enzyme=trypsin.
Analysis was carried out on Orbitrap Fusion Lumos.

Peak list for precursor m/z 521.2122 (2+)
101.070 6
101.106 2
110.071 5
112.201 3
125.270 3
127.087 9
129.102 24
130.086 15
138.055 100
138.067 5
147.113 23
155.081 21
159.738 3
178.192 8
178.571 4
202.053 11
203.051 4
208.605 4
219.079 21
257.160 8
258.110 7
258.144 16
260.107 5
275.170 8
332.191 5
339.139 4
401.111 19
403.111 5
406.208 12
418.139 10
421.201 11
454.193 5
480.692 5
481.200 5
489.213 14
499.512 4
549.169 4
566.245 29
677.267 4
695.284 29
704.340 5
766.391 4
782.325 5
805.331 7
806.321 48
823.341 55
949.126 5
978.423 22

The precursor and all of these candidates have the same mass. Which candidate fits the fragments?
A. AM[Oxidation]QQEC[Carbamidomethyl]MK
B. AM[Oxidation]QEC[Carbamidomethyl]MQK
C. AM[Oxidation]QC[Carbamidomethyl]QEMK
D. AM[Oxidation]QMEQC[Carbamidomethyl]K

B = AM[Oxidation]QEC[Carbamidomethyl]MQK. Number of matched b and y ions: 4 for A, 7 for B, 4 for C and 4 for D.

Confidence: firm
What each peak is:
101.070 → Q immonium
101.106 → K immonium
129.102 → y1-H2O
130.086 → y1-NH3
147.113 → y1
155.081 → b2-CH4SO
219.079 → b2
257.160 → y2-H2O
258.110 → QE internal
258.144 → y2-NH3
260.107 → MQ internal
275.170 → y2
339.139 → y5-H2O(2+)
406.208 → y3
418.139 → QEC[Carbamidomethyl] internal
489.213 → precursor-CH4SO(2+)
566.245 → y4
677.267 → y5-H2O
695.284 → y5
805.331 → y6-H2O
806.321 → y6-NH3
823.341 → y6